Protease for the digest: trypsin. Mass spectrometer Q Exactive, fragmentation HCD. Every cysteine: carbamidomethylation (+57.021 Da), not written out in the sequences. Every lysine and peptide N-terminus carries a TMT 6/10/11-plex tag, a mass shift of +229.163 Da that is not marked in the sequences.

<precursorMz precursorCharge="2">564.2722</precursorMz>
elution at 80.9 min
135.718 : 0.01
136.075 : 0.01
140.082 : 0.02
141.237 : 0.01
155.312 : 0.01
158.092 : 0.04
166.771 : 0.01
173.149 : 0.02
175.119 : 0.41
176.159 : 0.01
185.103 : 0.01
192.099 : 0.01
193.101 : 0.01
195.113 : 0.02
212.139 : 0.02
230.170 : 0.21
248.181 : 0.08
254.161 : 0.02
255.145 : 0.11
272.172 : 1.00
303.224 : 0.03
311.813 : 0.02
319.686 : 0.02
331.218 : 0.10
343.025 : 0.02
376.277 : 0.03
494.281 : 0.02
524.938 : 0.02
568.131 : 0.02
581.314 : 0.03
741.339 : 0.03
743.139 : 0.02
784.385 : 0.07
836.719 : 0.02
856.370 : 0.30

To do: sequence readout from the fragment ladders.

The precursor at m/z 564.2722, charge 2+, has a neutral mass of 1126.530 Da.

Take a proton (1.007) as the start and read the b series from the N-terminus:
b1 331.218: +330.211 = T with the terminal +229.16
b2 494.281: +163.063 = Y
b3 581.314: +87.033 = S
b4 741.339: +160.025 = C(+57.02)
b5 856.370: +115.031 = D
Mass difference, last b ion to MH+ minus H2O: 253.16 = a gap, perhaps P + R

Combined: TYSCD<gap 253.16>. These steps give only the mass of each gap.

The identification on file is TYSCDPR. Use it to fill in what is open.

The gap of 253.16 is PR, calculated 253.154.
The whole peptide comes to 1126.528 Da, against 1126.530 measured.

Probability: 99%
Fragment annotation: 272.17 y2, 175.12 y1, 856.37 b5, 230.17 tag ion, 255.15 y2-NH3, 331.22 b1, 158.09 y1-NH3, 741.34 b4, 303.22 a1, 581.31 b3, 254.16 y2-H2O, 494.28 b2, 136.08 Y immonium